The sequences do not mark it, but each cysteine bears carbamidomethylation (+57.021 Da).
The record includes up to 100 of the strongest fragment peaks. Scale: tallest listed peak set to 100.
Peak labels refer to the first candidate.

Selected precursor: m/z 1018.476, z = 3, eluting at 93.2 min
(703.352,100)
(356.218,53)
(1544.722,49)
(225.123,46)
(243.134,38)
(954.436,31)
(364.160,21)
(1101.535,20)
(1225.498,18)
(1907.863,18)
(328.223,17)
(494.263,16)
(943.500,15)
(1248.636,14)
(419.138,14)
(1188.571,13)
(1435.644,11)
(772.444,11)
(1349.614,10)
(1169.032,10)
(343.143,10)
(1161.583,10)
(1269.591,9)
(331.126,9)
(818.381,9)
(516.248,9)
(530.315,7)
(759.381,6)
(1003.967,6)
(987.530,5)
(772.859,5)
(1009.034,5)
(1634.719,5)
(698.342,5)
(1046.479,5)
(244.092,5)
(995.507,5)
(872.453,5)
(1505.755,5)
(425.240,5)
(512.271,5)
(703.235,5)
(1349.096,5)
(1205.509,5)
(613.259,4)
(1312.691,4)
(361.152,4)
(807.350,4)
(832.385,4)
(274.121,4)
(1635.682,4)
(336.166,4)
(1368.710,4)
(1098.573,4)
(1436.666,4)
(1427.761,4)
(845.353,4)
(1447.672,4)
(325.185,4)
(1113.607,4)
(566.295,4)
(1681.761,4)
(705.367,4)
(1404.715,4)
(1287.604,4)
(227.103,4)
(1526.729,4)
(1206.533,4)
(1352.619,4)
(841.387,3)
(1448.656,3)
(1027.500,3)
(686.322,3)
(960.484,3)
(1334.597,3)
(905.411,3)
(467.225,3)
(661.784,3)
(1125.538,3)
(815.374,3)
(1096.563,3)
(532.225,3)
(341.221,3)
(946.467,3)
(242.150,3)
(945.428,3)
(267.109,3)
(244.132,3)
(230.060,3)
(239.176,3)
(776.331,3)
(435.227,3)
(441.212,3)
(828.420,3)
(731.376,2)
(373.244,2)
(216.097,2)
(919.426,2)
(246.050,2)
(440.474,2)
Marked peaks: none
Interpretation: none found
Neutral mass: 3052.406 Da

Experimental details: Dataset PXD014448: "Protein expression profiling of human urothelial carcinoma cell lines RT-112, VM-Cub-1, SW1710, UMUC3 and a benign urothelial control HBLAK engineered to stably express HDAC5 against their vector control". The specimen is from Homo sapiens. Experimental condition: strain: RT-112; material: cultured cells; genotype: HDAC5 overexpression (lentiviral); health: urothelial carcinoma; medium: DMEM GlutaMAX with 10% fetal calf serum. Enzymatic digestion was performed using trypsin. Setup: Q Exactive, HCD.